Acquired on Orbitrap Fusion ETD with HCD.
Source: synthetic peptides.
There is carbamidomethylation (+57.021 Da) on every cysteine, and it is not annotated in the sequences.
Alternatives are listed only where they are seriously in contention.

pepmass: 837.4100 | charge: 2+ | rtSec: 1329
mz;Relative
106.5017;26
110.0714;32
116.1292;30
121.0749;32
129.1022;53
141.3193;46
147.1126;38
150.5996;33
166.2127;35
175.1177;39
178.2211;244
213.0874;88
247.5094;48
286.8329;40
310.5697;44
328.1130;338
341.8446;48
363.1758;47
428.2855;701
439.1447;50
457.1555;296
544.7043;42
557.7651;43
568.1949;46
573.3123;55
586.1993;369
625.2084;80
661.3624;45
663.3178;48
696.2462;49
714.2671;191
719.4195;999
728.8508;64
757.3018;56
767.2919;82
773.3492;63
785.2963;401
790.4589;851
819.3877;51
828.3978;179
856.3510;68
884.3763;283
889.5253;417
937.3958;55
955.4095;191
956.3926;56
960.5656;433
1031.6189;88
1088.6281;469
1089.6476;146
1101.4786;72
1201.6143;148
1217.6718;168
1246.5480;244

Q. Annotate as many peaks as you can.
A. y1 = 147.1126; y4 = 428.2855; y7 = 719.4195; y8 = 790.4589; y9 = 889.5253; y10 = 960.5656; y11 = 1031.6189; y12 = 1088.6281; y13 = 1217.6718; b2 = 213.0874; b3 = 328.1130; b4 = 457.1555; b5 = 586.1993; b7 = 714.2671; b8 = 785.2963; b9 = 884.3763; b10 = 955.4095; b13 = 1246.5480; b15++ = 728.8508; y1-H2O = 129.1022; b4-H2O = 439.1447; b5-H2O = 568.1949; b6-H2O = 625.2084; b7-H2O = 696.2462; b8-H2O = 767.2919; b10-H2O = 937.3958; a8 = 757.3018; precursor-H2O++ = 828.3978; int(APGH) = 363.1758; int(PGHPLA) = 573.3123; H immonium = 110.0714; y12 M+1 = 1089.6476

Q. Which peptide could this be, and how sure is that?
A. PDDEEGAAVAPGHPLAK
Match confidence: near certain, 99%

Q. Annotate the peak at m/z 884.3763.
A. m/z 884.3763: b9, the first 9 residues (PDDEEGAAV), charge 1+.

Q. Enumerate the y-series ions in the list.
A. y1, y4, y7, y8, y9, y10, y11, y12 and y13.

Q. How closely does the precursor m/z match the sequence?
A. Calculated m/z: 837.4101; error: -0.1 ppm.